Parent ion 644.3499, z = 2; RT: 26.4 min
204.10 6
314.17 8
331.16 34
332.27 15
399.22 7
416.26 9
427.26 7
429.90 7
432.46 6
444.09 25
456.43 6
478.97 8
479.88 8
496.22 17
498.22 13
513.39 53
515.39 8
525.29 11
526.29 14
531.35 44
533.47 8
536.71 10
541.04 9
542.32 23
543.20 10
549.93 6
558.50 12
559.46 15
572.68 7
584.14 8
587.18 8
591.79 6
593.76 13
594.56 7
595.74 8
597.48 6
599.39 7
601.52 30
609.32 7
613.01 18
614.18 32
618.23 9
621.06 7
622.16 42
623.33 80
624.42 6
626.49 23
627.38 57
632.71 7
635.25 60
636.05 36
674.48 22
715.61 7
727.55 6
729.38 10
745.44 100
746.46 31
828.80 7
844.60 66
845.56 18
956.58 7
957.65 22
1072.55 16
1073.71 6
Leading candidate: TNDLVADQVK[Carbamidomethyl]K (low, 60%); or TNDLVADQVKK[Carbamidomethyl] (very low, 15%)
Measured neutral mass: 1286.685 Da
Fragment assignments (best match):
745.44 y6
844.60 y7
635.25 p-H2O^2
331.16 b3
614.18 b6
746.46 y6 iso1
444.09 b4
542.32 y4-NH3
674.48 y5
957.65 y8
845.56 y7 iso1
1072.55 y9
559.46 y4
526.29 b5-NH3
593.76 y10^2
525.29 b5-H2O
729.38 b7
536.71 y9^2
416.26 a4
956.58 b9
427.26 b4-NH3
727.55 y6-H2O
1073.71 y9 iso1
597.48 b6-NH3

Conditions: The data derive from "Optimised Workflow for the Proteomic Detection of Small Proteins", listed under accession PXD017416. Origin (species): Bacillus subtilis subsp. subtilis str. 168. Conditions of this sample: strain: 168 trp+; material: cells; extract: Lys-C digest; method: LTQ Orbitrap Elite, CID. Method used for fragmentation: CID. Low-resolution MS/MS; allow 0.5 m/z on fragment masses.